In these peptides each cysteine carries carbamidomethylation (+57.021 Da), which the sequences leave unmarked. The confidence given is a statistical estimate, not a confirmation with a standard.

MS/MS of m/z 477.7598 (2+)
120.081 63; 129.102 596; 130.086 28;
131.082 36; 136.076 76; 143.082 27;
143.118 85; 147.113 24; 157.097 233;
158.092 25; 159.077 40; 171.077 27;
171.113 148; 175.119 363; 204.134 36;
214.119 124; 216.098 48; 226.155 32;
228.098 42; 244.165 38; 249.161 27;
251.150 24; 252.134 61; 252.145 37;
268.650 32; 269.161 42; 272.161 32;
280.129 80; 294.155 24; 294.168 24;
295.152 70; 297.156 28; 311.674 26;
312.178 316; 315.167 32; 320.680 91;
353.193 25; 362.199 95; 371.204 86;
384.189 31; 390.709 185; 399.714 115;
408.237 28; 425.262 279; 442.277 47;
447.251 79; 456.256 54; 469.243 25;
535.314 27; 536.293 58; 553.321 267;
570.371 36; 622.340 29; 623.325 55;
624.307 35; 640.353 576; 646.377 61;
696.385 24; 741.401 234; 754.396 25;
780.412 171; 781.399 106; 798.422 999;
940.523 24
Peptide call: (carb)-LGTSQLHR
Confidence: 0.99
PTMs: carbamylation on the N-terminus | Calculated mass: 953.5043 Da | Precursor mass error: +0.8 ppm | Share of listed intensity explained: 75% | Bonds covered: 7 of 7 | Protein: Coiled-coil domain-containing protein 93 (CCDC93, Q567U6) | Residues: 309-316 | Protein's organism: Homo sapiens | Precursor neutral mass: 953.505 Da
Peak annotations: 175.119 is y1 +R | 312.178 is y2 +H | 425.262 is y3 +L | 553.321 is y4 +Q | 640.353 is y5 +S | 320.680 is y5++ | 741.401 is y6 +T | 371.204 is y6++ | 798.422 is y7 +G | 399.714 is y7++ | 157.097 is b1 +(carb)-L | 214.119 is b2 +G | 315.167 is b3 +T | 158.092 is y1-NH3 | 294.168 is y2-H2O | 295.152 is y2-NH3 | 408.237 is y3-NH3 | 535.314 is y4-H2O | 536.293 is y4-NH3 | 268.650 is y4-NH3++ | 622.340 is y5-H2O | 623.325 is y5-NH3 | 311.674 is y5-H2O++ | 362.199 is y6-H2O++ | 781.399 is y7-NH3 | 297.156 is b3-H2O | 384.189 is b4-H2O | 129.102 is a1 | 469.243 is precursor-NH3++ | 131.082 is int(GT-CO) | 159.077 is int(GT) | 216.098 is int(SQ) | 251.150 is int(LH)

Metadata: Sample species: Homo sapiens. Sample conditions: clinical group: histologically normal; time: adult; material: monocytes; extract: basic reversed-phase peptide fractionation; method: basic reversed-phase fractionation, LTQ Orbitrap Elite; fraction: 19. The digesting enzyme was trypsin. Fragmentation | HCD.